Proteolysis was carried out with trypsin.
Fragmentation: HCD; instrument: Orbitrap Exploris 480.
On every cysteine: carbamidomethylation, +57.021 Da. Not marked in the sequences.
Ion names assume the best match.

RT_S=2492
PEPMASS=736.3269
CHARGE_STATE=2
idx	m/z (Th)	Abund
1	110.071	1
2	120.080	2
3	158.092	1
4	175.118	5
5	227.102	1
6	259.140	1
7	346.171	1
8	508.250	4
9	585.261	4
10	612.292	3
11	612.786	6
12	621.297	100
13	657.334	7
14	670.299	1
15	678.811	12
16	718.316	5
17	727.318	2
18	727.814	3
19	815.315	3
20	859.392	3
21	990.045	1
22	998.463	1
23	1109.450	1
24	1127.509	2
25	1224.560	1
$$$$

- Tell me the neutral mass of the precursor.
  It is 1470.639 Da, since (m/z − 1.00728) × 2 gives that value.

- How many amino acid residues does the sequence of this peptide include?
  12 residues in total.

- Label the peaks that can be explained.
  175.12: y1+, 657.33: y5+, 859.39: y7+, 508.25: y8++, 621.30: y10++, 678.81: y11++, 815.32: b7+, 1109.45: b9+, 158.09: y1-NH3+, 259.14: y2-NH3+, 346.17: y3-NH3+, 998.46: y8-NH3+, 1127.51: y9-NH3+, 1224.56: y10-NH3+, 612.29: y10-H2O++, 612.79: y10-NH3++, 670.30: y11-NH3++, 727.32: precursor-H2O++, 727.81: precursor-NH3++, 227.10: int PE, 585.26: int PERSD, 120.08: Imm-F

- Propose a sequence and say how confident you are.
  DDPERSDFFSTR (prob. 99%)

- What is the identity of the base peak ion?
  The signal at m/z 621.297 is annotated y10++: the last 10 residues (PERSDFFSTR), charge 2+.

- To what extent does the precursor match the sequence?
  A theoretical m/z of 736.3260 puts the error at +1.2 ppm.

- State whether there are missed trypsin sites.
  Missed sites: 1, after R5.

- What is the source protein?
  11S globulin (HID58_036973, A0ABQ8C9A8, Brassica napus), residues 282 to 293 (shared; other genes: 4).